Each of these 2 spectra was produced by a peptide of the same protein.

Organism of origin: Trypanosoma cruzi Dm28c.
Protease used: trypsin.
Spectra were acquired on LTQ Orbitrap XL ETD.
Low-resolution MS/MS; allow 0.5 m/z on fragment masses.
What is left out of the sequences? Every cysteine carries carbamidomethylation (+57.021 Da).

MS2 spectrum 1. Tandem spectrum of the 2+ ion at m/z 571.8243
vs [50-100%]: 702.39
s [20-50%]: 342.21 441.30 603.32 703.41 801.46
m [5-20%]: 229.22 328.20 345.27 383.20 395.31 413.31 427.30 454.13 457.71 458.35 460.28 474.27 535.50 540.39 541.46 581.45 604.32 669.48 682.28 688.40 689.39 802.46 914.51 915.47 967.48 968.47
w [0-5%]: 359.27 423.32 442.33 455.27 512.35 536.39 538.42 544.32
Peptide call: IDIVVEDALR, confident, 99%
Peaks accounted for: 702.39 -> y6, 801.46 -> y7, 603.32 -> y5, 703.41 -> y6 isotope, 342.21 -> b3, 441.30 -> b4, 914.51 -> y8, 540.39 -> b5, 474.27 -> y4, 413.31 -> a4, 457.71 -> y8^2+, 802.46 -> y7 isotope, 604.32 -> y5 isotope, 915.47 -> y8 isotope, 229.22 -> b2, 669.48 -> b6, 968.47 -> b9, 541.46 -> b5 isotope, 442.33 -> b4 isotope, 512.35 -> a5, 423.32 -> b4-H2O, 359.27 -> y3

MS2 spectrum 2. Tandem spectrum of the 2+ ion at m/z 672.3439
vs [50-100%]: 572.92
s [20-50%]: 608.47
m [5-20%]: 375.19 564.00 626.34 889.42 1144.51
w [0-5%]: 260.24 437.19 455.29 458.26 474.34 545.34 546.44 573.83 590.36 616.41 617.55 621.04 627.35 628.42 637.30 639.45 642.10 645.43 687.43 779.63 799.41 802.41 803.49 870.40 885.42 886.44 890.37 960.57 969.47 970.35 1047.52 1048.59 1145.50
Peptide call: GAAPSASDAAAVDLK, confident, 99%
Peaks accounted for: 572.92 -> y12^2+, 608.47 -> y13^2+, 889.42 -> y9, 375.19 -> y3, 1144.51 -> y12, 969.47 -> b12, 960.57 -> y10, 802.41 -> y8, 890.37 -> y9 isotope, 687.43 -> y7, 1047.52 -> y11, 616.41 -> y6, 1145.50 -> y12 isotope, 260.24 -> y2, 545.34 -> y5, 474.34 -> y4, 1048.59 -> y11 isotope, 799.41 -> b10, 870.40 -> b11, 437.19 -> b6-H2O, 803.49 -> y8 isotope, 970.35 -> b12 isotope

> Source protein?
threonine--tRNA ligase (TCDM_08438, V5ASA0).

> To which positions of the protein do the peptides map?
GAAPSASDAAAVDLK (16-30), IDIVVEDALR (585-594).

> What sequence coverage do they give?
25 of 816 amino acid residues (3%).